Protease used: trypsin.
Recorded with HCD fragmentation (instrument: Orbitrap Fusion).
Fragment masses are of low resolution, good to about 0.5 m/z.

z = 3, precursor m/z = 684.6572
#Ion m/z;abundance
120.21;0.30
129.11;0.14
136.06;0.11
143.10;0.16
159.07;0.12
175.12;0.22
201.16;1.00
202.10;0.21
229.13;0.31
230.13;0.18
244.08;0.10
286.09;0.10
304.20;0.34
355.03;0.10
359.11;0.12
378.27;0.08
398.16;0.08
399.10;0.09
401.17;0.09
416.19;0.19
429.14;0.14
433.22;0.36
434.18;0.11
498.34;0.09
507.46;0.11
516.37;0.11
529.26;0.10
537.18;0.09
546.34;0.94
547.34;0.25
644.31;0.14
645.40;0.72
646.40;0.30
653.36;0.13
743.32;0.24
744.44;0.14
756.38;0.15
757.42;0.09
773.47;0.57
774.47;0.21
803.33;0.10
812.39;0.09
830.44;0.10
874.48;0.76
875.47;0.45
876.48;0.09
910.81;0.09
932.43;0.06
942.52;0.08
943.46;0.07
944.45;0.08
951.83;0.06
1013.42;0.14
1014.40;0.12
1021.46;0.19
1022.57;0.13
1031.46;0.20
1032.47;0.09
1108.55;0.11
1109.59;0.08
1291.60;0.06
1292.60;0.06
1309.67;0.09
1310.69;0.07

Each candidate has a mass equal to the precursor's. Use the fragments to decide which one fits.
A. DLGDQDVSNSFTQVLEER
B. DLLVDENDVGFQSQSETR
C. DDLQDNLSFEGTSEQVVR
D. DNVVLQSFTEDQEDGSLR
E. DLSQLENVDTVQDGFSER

The answer is A. Matching b and y ions: 19 for A, 3 for B, 3 for C, 5 for D and 4 for E.

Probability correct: 0.99
Assignments:
- y1, 175.12
- y2, 304.20
- y3, 433.22
- y4, 546.34
- y5, 645.40
- y6, 773.47
- y7, 874.48
- y8, 1021.46
- y9, 1108.55
- y11, 1309.67
- b2, 229.13
- b3, 286.09
- b4, 401.17
- b5, 529.26
- b6, 644.31
- b7, 743.32
- b8, 830.44
- b9, 944.45
- b10, 1031.46
- b10(2+), 516.37
- y3-NH3, 416.19
- y6-NH3, 756.38
- y6-H2O(2+), 378.27
- y11-H2O, 1291.60
- b8-H2O, 812.39
- b10-H2O, 1013.42
- b10-H2O(2+), 507.46
- a2, 201.16
- immonium F, 120.21
- y3 13C, 434.18
- y4 13C, 547.34
- y5 13C, 646.40
- b7 13C, 744.44
- y6-NH3 13C, 757.42
- y6 13C, 774.47
- y7 13C, 875.47
- b10-H2O 13C, 1014.40
- y8 13C, 1022.57
- b10 13C, 1032.47
- y9 13C, 1109.59
- y11 13C, 1310.69